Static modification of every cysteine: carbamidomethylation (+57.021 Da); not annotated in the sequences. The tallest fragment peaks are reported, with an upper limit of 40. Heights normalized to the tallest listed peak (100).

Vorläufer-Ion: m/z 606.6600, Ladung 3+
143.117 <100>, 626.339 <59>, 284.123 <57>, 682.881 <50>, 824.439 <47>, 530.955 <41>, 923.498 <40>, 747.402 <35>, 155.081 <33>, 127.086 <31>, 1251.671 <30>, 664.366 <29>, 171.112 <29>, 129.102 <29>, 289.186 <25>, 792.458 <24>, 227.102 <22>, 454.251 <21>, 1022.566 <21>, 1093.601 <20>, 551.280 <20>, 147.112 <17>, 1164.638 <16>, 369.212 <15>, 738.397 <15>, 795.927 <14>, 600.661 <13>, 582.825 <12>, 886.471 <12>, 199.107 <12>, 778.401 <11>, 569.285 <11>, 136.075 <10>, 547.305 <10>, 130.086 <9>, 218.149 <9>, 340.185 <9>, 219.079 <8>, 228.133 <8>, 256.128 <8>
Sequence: GIGPEISAAVMKIFDAAK, probability 0.90
Mods: none
Precursor mass error: -9.6 ppm
Intensity explained: 91%
Organism: Homo sapiens
Stretches of unproven order: G1-I2, F14-D15
Annotated peaks: 147.112 y1; 218.149 y2; 289.186 y3; 551.280 y5; 664.366 y6; 792.458 y7; 923.498 y8; 1022.566 y9; 1093.601 y10; 547.305 y10++; 1164.638 y11; 582.825 y11++; 1251.671 y12; 626.339 y12++; 682.881 y13++; 747.402 y14++; 795.927 y15++; 530.955 y15+++; 824.439 y16++; 171.112 b2; 228.133 b3; 129.102 y1-H2O; 130.086 y1-NH3; 738.397 y14-H2O++; 778.401 b9-H2O; 143.117 a2; 600.661 precursor-H2O+++; 127.086 internal GP-CO; 155.081 internal GP; 199.107 internal PE-CO; 227.102 internal PE; 284.123 internal GPE; 340.185 internal PEI

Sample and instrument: The sample under study is from Homo sapiens. Fragmentation mode: HCD.